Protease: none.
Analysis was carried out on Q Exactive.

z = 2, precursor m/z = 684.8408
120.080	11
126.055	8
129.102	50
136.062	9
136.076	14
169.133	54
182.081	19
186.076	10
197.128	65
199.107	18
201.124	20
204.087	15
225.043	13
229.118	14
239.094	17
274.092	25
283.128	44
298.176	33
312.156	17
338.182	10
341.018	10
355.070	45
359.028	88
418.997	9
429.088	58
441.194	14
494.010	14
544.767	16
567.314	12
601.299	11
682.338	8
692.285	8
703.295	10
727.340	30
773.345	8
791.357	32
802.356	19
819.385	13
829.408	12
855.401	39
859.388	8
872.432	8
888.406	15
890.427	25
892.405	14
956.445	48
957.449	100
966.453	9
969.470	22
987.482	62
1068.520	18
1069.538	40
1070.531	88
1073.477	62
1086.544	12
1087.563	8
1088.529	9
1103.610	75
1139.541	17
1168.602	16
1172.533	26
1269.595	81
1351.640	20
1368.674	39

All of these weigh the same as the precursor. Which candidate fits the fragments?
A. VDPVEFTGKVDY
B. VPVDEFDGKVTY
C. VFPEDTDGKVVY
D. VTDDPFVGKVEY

B, that is, VPVDEFDGKVTY. b and y ions with a match: 5 for A, 13 for B, 4 for C and 3 for D.

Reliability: 99%
Labelled peaks: 120.080 (imm(F)) | 136.076 (imm(Y)) | 169.133 (a2) | 182.081 (y1) | 197.128 (b2) | 283.128 (y2) | 312.156 (int. PVD) | 441.194 (int. PVDE) | 567.314 (y5) | 682.338 (y6) | 703.295 (int. PVDEFD) | 802.356 (b7) | 829.408 (y7) | 859.388 (b8) | 969.470 (b9-H2O) | 987.482 (b9) | 1073.477 (y9) | 1086.544 (b10) | 1172.533 (y10) | 1269.595 (y11) | 1368.674 (p)